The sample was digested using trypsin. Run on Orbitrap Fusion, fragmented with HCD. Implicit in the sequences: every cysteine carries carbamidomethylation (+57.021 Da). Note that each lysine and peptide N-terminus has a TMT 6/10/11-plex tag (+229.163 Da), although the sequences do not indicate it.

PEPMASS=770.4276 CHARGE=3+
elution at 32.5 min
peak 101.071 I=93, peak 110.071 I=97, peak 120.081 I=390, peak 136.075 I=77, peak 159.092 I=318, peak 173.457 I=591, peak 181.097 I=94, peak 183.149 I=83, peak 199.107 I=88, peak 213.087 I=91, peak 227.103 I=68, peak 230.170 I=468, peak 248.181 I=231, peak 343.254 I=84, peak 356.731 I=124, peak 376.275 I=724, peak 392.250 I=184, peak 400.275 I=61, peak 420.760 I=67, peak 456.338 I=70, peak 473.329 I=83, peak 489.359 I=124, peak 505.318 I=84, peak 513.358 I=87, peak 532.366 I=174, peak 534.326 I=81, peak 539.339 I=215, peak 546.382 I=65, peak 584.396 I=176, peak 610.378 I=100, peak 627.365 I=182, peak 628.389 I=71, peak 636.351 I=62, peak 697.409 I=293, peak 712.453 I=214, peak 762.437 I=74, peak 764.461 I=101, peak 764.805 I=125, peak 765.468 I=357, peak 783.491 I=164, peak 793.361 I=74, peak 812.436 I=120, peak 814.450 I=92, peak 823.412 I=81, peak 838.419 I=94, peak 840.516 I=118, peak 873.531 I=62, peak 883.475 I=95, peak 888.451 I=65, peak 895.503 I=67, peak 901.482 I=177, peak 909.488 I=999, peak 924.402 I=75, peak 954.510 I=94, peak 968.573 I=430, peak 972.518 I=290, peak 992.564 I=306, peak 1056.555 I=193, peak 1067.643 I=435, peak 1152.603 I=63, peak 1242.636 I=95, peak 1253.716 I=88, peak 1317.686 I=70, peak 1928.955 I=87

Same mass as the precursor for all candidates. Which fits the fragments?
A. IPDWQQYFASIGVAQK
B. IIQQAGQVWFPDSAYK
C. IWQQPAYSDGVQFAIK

B, i.e. IIQQAGQVWFPDSAYK. Counting the matched b and y ions gives 2 for A, 17 for B and 3 for C.

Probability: 0.99
Fragment assignments: Imm-Q 101.071; Imm-F 120.081; Imm-Y 136.075; Imm-W 159.092; internal PD 213.087; tag ion 230.170; b(1)+ 343.254; y(1)+ 376.275; b(2)+ 456.338; y(2)+ 539.339; b(3)+ 584.396; y(3)+ 610.378; y(4)+ 697.409; b(4)+ 712.453; b(5)+ 783.491; y(5)+ 812.436; b(6)+ 840.516; y(6)+ 909.488; b(7)+ 968.573; y(7)+ 1056.555; b(8)+ 1067.643; y(8)+ 1242.636; b(9)+ 1253.716